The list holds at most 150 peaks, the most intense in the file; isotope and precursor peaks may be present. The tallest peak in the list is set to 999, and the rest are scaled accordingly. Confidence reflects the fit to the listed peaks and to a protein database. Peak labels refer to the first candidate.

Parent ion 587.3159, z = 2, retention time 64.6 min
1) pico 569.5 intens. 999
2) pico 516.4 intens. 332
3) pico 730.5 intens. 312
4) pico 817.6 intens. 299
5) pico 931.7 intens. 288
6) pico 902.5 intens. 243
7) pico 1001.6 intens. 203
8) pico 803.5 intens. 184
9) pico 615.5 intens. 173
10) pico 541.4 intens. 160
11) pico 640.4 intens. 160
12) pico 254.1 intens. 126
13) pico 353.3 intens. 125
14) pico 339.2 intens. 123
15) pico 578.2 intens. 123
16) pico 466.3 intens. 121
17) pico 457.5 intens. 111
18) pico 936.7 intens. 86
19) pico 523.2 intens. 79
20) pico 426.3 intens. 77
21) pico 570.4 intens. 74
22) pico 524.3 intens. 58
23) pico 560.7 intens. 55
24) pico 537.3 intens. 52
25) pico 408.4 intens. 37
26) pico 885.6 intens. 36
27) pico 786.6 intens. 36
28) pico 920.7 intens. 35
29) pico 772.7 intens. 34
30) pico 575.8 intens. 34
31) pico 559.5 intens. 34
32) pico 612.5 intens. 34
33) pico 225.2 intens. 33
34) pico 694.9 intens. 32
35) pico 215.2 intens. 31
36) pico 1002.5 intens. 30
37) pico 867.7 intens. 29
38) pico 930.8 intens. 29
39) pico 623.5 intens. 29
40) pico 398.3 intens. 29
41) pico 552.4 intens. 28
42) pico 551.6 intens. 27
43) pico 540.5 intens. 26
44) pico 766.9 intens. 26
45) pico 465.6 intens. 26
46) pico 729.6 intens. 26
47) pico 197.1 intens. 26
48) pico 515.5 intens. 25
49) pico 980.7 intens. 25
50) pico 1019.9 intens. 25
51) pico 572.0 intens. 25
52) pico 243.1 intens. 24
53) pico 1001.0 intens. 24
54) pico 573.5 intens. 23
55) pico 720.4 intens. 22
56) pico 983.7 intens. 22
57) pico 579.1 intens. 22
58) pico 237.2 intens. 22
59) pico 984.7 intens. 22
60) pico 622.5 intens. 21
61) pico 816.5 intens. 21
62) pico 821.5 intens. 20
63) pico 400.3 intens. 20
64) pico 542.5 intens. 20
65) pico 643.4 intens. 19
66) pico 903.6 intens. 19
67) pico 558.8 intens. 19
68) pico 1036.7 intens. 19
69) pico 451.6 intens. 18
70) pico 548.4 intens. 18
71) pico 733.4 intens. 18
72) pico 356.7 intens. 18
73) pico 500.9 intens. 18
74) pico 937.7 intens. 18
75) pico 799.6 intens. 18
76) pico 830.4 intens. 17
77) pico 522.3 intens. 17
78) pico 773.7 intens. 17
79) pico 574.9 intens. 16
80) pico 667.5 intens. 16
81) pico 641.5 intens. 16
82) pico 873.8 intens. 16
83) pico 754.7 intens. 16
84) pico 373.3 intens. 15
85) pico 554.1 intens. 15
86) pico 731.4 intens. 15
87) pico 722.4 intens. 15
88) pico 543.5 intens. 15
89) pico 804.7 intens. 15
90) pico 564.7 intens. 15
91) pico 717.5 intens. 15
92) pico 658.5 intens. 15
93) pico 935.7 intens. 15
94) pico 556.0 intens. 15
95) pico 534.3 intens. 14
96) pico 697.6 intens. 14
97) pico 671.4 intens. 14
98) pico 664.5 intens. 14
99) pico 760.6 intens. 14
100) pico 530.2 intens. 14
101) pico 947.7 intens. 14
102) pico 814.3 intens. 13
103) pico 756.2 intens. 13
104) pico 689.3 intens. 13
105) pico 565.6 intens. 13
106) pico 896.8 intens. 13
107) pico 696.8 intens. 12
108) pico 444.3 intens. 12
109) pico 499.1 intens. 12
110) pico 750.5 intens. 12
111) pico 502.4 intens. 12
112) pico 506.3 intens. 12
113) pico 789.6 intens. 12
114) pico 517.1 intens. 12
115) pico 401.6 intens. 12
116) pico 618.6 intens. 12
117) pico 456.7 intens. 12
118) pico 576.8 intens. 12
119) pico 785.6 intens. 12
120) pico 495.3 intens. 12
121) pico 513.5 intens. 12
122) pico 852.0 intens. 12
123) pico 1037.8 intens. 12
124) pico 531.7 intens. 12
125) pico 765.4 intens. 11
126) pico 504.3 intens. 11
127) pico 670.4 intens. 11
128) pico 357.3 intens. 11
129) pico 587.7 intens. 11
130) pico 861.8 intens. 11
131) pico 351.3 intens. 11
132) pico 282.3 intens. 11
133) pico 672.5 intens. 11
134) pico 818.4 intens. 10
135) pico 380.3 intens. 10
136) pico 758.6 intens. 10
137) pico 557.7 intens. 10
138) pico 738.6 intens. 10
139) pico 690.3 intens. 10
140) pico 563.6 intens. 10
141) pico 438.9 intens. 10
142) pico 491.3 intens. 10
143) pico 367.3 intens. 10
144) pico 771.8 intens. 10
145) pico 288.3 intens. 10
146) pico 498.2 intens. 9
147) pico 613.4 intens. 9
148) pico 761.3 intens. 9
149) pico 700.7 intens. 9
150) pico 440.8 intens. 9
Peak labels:
m/z 254.1: y2
m/z 353.3: y3
m/z 516.4: y4
m/z 615.5: y5
m/z 730.5: y6
m/z 817.6: y7
m/z 931.7: y8
m/z 466.3: y8 2+
m/z 821.5: b7
m/z 237.2: y2-NH3
m/z 457.5: y8-H2O 2+
m/z 225.2: b2-H2O
m/z 339.2: b3-H2O
m/z 426.3: b4-H2O
m/z 541.4: b5-H2O
m/z 640.4: b6-H2O
m/z 803.5: b7-H2O
m/z 902.5: b8-H2O
m/z 1001.6: b9-H2O
m/z 215.2: a2
m/z 578.2: precursor-H2O 2+
m/z 542.5: b5-H2O iso1
m/z 641.5: b6-H2O iso1
m/z 731.4: y6 iso1
m/z 818.4: y7 iso1
m/z 903.6: b8-H2O iso1
Shortlist: {"ELNSDVYVVK(+8)": "near certain"}
Modified residues: a heavy SILAC label on K10; Mass error: +0.3 ppm; Intensity explained: 49%; Cleavages seen: 7 of 9; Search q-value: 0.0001; Taxon: Staphylococcus aureus

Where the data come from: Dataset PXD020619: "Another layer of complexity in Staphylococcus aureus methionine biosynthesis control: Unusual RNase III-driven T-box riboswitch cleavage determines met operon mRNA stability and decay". The sample is from Staphylococcus aureus subsp. aureus str. Newman. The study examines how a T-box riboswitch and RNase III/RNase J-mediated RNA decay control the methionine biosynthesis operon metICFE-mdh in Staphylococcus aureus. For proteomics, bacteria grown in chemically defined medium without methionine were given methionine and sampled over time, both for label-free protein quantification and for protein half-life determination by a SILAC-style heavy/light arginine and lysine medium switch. Digestion of the proteins employed trypsin. The technique used to fragment the peptides was CID. Fragment tolerance: 0.5 m/z.